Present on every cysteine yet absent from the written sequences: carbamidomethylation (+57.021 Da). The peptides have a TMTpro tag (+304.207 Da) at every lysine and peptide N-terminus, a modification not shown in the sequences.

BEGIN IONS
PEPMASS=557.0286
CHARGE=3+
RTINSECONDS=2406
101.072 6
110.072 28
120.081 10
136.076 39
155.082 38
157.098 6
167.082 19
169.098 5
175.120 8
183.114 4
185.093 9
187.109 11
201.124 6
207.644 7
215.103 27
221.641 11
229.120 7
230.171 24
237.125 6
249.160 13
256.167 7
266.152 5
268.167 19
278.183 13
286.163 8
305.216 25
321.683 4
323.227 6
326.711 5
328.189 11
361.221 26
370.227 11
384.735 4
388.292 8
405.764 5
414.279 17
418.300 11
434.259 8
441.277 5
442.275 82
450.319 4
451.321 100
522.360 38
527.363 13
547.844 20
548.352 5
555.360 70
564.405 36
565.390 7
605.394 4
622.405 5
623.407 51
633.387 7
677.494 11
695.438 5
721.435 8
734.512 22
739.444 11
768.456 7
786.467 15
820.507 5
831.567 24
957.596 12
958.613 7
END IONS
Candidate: HLPSVPGLLK, secure, 99%
PTMs: only the fixed ones | Matched intensity: 59% | Bond coverage: 9 of 9 | From protein: Amine oxidase [flavin-containing] B (Maob, Q8BW75) | Residues: 485-494 | Taxon: Mus musculus | Observed mass: 1668.064 Da | Stretches of unproven order: none
Assignments: 110.07 [imm. H], 155.08 [PG internal], 157.10 [PS-CO internal], 167.08 [PS-H2O internal], 169.10 [SV-H2O internal], 185.09 [PS internal], 187.11 [SV internal], 221.64 [b1++], 268.17 [PGL internal], 278.18 [b2++], 305.22 [whole tag], 326.71 [b3++], 361.22 [b4-H2O++], 370.23 [b4++], 414.28 [a1], 442.28 [b1], 451.32 [y1], 527.36 [a2], 555.36 [b2], 564.41 [y2], 677.49 [y3], 721.44 [b4-H2O], 734.51 [y4], 739.44 [b4], 820.51 [b5-H2O], 831.57 [y5]

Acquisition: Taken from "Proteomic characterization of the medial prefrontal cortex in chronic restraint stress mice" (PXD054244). Organism(s): Mus musculus. Conditions of this sample: material: medial prefrontal cortex. Peptides were generated by digestion with trypsin. Acquisition was done on Orbitrap Fusion Lumos.